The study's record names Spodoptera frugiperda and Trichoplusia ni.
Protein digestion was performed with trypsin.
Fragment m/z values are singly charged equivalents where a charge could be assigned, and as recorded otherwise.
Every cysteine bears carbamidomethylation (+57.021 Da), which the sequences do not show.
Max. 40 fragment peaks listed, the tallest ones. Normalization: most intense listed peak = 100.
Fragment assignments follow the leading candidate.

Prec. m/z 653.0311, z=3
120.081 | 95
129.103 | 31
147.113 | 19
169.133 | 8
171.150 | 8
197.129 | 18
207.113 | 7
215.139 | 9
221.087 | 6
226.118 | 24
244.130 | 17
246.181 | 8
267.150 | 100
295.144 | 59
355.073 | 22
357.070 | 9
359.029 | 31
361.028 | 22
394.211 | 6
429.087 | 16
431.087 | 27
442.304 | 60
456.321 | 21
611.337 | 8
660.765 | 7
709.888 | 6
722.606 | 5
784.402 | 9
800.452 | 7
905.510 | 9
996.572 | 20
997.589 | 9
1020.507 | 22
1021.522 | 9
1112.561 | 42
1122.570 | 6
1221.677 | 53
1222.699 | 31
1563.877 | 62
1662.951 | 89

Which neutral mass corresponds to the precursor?
1956.071 Da, found by subtracting 1.00728 from the m/z and multiplying the difference by 3.

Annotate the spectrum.
Imm-F = 120.081; y1-H2O = 129.103; y1 = 147.113; internal PV-CO = 169.133; internal PV = 197.129; internal PQ = 226.118; internal DK = 244.130; y2 = 246.181; a2 = 267.150; b2 = 295.144; b3 = 394.211; y4 = 442.304; y7 = 800.452; y16²⁺ = 905.510; y9 = 996.572; y11 = 1221.677; y14 = 1563.877; y15 = 1662.951

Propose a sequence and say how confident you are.
FFVVDKPQPVDKDPVVK, 99%

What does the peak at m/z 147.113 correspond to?
The ion y1 gives the peak at m/z 147.113; it corresponds to the last residue (K), charge 1+.

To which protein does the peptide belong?
Glyoxalase domain-containing protein 4 (LOC113491685, A0A7E5V8F7, Trichoplusia ni), residues 124 to 140.

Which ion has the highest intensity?
It is a2 at m/z 267.150: the first 2 residues (FF), charge 1+, minus CO.